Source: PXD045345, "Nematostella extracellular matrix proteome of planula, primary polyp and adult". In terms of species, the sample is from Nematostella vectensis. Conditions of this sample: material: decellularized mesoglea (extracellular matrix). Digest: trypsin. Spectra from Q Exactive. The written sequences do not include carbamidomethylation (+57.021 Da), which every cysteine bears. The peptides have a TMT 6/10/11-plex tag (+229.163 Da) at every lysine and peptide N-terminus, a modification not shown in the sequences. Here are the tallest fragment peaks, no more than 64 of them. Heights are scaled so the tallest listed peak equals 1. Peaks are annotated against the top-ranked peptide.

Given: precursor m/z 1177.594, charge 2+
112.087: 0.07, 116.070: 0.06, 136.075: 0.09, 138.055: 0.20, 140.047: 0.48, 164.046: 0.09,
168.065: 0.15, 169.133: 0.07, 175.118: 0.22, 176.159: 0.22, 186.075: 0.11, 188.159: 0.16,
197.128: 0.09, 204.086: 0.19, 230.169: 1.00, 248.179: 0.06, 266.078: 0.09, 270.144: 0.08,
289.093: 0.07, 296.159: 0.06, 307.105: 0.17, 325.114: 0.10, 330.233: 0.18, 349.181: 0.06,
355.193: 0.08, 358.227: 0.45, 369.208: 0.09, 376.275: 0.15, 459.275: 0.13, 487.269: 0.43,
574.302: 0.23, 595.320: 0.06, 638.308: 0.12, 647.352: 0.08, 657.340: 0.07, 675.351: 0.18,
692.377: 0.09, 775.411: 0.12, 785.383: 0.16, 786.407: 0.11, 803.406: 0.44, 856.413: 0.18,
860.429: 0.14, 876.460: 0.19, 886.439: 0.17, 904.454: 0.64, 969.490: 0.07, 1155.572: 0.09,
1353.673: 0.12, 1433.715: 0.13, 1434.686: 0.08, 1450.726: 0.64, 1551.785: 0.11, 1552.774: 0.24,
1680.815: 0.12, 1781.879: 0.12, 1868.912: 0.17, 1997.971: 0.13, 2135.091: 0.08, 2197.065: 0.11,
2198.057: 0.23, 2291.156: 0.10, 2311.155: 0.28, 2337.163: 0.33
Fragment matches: cleaved tag 230.169 | b6 904.454 | y13 1450.726 | b1 358.227 | b5 803.406 | b2 487.269 | b12-NH3 1552.774 | b3 574.302 | y1 175.118 | a6 876.460 | b4 675.351 | y8 856.413 | a1 330.233 | b6-H2O 886.439 | y7 785.383 | a2 459.275 | a5 775.411 | y12 1353.673 | y6 638.308 | y14 1551.785 | y10 1155.572 | a4 647.352 | imm(R-NH3) 112.087 | b4-H2O 657.340 | y9 969.490 | int PPTWI 595.320 | int TPP 296.159 | y3 349.181
Top candidate: QESTQTPPTWIAFTTSSSR [secure]
Mods: only the fixed ones; Chemical formula: C100[13C]4H161N26[15N]O35; Intensity explained: 57%; Cleavages seen: 14 of 18; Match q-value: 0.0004; Protein's organism: Nematostella vectensis; Precursor neutral mass: 2353.173 Da; Residues whose order the peaks leave open: P8-T9, T14-S16